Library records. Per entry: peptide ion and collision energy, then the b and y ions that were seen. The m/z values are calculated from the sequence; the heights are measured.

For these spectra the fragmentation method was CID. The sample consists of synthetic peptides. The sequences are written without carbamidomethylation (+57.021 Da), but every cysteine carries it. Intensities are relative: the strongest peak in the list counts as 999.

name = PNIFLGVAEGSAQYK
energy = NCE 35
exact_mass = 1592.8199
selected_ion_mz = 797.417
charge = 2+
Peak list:
310.176 <59> = y2
325.187 <150> = b3
391.688 <1> = y7(2+)
427.206 <43> = y8(2+)
438.235 <43> = y3
472.255 <143> = b4
505.251 <3> = y10(2+)
509.272 <98> = y4
585.340 <256> = b5
596.304 <95> = y5
635.327 <11> = y12(2+)
642.361 <110> = b6
653.325 <339> = y6
691.869 <5> = y13(2+)
741.429 <384> = b7
748.891 <7> = y14(2+)
782.368 <311> = y7
812.466 <106> = b8
853.405 <677> = y8
941.509 <179> = b9
952.473 <218> = y9
998.531 <67> = b10
1009.495 <999> = y10
1085.563 <73> = b11
1122.579 <350> = y11
1156.600 <35> = b12
1269.647 <312> = y12
1284.658 <84> = b13
1382.731 <112> = y13
1447.722 <55> = b14
1496.774 <7> = y14
END

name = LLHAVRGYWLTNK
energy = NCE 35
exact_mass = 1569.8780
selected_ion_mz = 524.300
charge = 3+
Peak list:
147.113 <1> = y1
218.139 <2> = b4(2+)
227.175 <43> = b2
238.147 <1> = y4(2+)
261.156 <17> = y2
331.187 <6> = y5(2+)
345.724 <16> = b6(2+)
362.203 <18> = y3
364.234 <101> = b3
374.235 <7> = b7(2+)
435.271 <32> = b4
441.229 <7> = y7(2+)
455.767 <34> = b8(2+)
475.287 <41> = y4
519.280 <6> = y8(2+)
534.340 <19> = b5
548.806 <30> = b9(2+)
568.814 <56> = y9(2+)
604.333 <479> = y10(2+)
605.348 <101> = b10(2+)
655.872 <68> = b11(2+)
661.367 <31> = y5
672.862 <999> = y11(2+)
690.441 <10> = b6
712.893 <18> = b12(2+)
729.404 <74> = y12(2+)
747.462 <3> = b7
824.430 <4> = y6
881.452 <10> = y7
910.526 <12> = b8
1037.553 <1> = y8
1096.605 <4> = b9
1136.621 <1> = y9
1207.658 <1> = y10
1209.689 <2> = b10
END

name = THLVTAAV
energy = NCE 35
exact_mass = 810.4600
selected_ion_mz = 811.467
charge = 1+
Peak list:
239.114 <21> = b2
260.160 <2> = y3
352.198 <154> = b3
361.208 <4> = y4
451.266 <153> = b4
460.277 <9> = y5
552.314 <106> = b5
573.361 <35> = y6
623.351 <585> = b6
694.388 <999> = b7
710.420 <4> = y7
END

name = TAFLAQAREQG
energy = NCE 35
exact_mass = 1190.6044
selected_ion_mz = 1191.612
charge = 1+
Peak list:
433.245 <52> = b4
489.242 <144> = y4
504.282 <115> = b5
560.279 <171> = y5
632.340 <117> = b6
688.337 <133> = y6
703.377 <185> = b7
759.374 <284> = y7
859.478 <887> = b8
872.458 <160> = y8
988.521 <999> = b9
1019.527 <321> = y9
1090.564 <493> = y10
1116.580 <728> = b10
END

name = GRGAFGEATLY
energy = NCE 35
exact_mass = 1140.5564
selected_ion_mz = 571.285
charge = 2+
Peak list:
182.081 <146> = y1
214.130 <9> = b2
245.132 <17> = b5(2+)
271.151 <3> = b3
295.165 <260> = y2
338.164 <1> = b7(2+)
342.188 <27> = b4
373.683 <12> = b8(2+)
396.213 <46> = y3
424.206 <129> = b9(2+)
467.250 <425> = y4
480.749 <999> = b10(2+)
489.257 <60> = b5
542.775 <11> = y10(2+)
546.278 <23> = b6
596.293 <7> = y5
653.314 <24> = y6
675.321 <138> = b7
746.358 <161> = b8
800.383 <25> = y7
847.406 <492> = b9
871.420 <23> = y8
928.441 <7> = y9
960.490 <378> = b10
END

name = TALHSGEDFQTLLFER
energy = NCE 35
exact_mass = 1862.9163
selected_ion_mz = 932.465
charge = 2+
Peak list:
286.176 <3> = b3
304.162 <26> = y2
406.183 <3> = b8(2+)
423.235 <127> = b4
451.230 <152> = y3
510.267 <114> = b5
527.290 <11> = y8(2+)
564.314 <199> = y4
567.289 <29> = b6
584.803 <3> = y9(2+)
649.325 <3> = y10(2+)
677.398 <82> = y5
677.836 <82> = y11(2+)
696.331 <96> = b7
707.354 <2> = b13(2+)
721.352 <7> = y12(2+)
778.446 <140> = y6
780.888 <389> = b14(2+)
789.881 <999> = y13(2+)
811.358 <230> = b8
845.410 <8> = b15(2+)
846.423 <364> = y14(2+)
881.942 <27> = y15(2+)
906.504 <140> = y7
958.427 <64> = b9
1053.573 <367> = y8
1086.485 <100> = b10
1168.600 <195> = y9
1187.533 <45> = b11
1297.642 <88> = y10
1300.617 <99> = b12
1354.664 <422> = y11
1413.701 <128> = b13
1441.696 <641> = y12
1560.769 <45> = b14
1578.755 <62> = y13
1689.812 <50> = b15
1691.839 <14> = y14
END

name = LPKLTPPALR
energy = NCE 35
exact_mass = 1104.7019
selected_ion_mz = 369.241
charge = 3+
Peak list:
170.123 <1> = b3(2+)
175.119 <3> = y1
180.124 <1> = y3(2+)
211.144 <17> = b2
228.650 <30> = y4(2+)
277.176 <999> = y5(2+)
277.189 <999> = b5(2+)
288.203 <28> = y2
325.715 <393> = b6(2+)
327.700 <13> = y6(2+)
339.239 <8> = b3
359.240 <106> = y3
374.242 <4> = b7(2+)
409.760 <20> = b8(2+)
448.290 <60> = y8(2+)
452.323 <10> = b4
456.293 <636> = y4
466.302 <4> = b9(2+)
496.816 <267> = y9(2+)
553.346 <429> = y5
553.371 <429> = b5
650.424 <8> = b6
654.393 <3> = y6
767.477 <7> = y7
818.513 <1> = b8
END